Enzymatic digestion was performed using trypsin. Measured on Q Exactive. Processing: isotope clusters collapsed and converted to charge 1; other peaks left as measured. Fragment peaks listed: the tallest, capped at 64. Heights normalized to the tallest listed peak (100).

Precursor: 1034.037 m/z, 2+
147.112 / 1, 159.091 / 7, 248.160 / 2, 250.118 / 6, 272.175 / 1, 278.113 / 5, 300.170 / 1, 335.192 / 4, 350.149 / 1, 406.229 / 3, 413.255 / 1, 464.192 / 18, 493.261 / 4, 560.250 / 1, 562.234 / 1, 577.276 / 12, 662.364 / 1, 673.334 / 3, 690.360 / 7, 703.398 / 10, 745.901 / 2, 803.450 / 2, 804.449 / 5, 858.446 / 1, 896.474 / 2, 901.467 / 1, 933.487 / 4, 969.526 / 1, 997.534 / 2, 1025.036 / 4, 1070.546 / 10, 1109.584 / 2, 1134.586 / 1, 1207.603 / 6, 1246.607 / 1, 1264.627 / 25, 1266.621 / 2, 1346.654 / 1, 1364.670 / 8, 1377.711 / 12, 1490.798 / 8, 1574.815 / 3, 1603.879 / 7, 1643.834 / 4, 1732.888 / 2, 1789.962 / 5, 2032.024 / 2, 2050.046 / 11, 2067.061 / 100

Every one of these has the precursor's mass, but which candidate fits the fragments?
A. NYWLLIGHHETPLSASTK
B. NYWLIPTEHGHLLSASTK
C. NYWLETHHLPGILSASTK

Best fit: A

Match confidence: confident, 99%
Annotation: 147.112: y1+, 248.160: y2+, 335.192: y3+, 406.229: y4+, 493.261: y5+, 703.398: y7+, 804.449: y8+, 933.487: y9+, 1070.546: y10+, 1207.603: y11+, 1264.627: y12+, 1377.711: y13+, 1490.798: y14+, 745.901: y14++, 1603.879: y15+, 1789.962: y16+, 278.113: b2+, 464.192: b3+, 577.276: b4+, 690.360: b5+, 803.450: b6+, 1134.586: b9+, 1364.670: b11+, 1574.815: b13+, 1732.888: b15+, 560.250: b4-NH3+, 673.334: b5-NH3+, 1246.607: b10-NH3+, 1346.654: b11-H2O+, 1643.834: b14-H2O+, 250.118: a2+, 662.364: a5+, 1025.036: parent-H2O++, 2067.061: parent+, 272.175: internal WL-CO, 300.170: internal WL, 350.149: internal YW, 413.255: internal WLL, 159.091: imm W